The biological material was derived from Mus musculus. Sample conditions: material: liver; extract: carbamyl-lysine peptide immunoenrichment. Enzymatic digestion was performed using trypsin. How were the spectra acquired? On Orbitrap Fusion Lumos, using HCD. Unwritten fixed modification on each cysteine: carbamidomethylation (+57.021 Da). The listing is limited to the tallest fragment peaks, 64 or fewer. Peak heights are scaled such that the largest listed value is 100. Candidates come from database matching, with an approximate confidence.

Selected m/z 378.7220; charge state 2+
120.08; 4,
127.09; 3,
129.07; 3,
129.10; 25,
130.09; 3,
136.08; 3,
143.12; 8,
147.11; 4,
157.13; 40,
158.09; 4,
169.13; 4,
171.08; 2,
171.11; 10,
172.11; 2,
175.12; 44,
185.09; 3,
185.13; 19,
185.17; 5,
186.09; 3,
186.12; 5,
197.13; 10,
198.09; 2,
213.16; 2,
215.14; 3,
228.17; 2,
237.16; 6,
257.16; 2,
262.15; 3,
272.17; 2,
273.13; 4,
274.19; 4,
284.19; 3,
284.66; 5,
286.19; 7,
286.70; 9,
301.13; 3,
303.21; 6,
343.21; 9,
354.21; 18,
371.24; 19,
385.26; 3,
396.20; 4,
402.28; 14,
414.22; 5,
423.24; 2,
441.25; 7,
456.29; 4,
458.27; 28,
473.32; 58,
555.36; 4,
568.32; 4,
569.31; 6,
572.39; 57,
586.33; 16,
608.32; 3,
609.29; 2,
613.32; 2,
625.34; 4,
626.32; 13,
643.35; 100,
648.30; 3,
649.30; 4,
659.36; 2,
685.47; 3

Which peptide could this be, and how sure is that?
IGQSPVR 99%

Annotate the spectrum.
143.12: a2, 158.09: y1-NH3, 169.13: int. PV-CO, 171.11: b2, 175.12: y1, 185.09: int. SP, 186.09: int. GQ, 197.13: int. PV, 257.16: y2-NH3, 274.19: y2, 284.66: y5-H2O++, 354.21: y3-NH3, 371.24: y3, 441.25: y4-NH3, 458.27: y4, 568.32: y5-H2O, 569.31: y5-NH3, 586.33: y5, 625.34: y6-H2O, 626.32: y6-NH3, 643.35: y6

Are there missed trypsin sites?
Count: 0.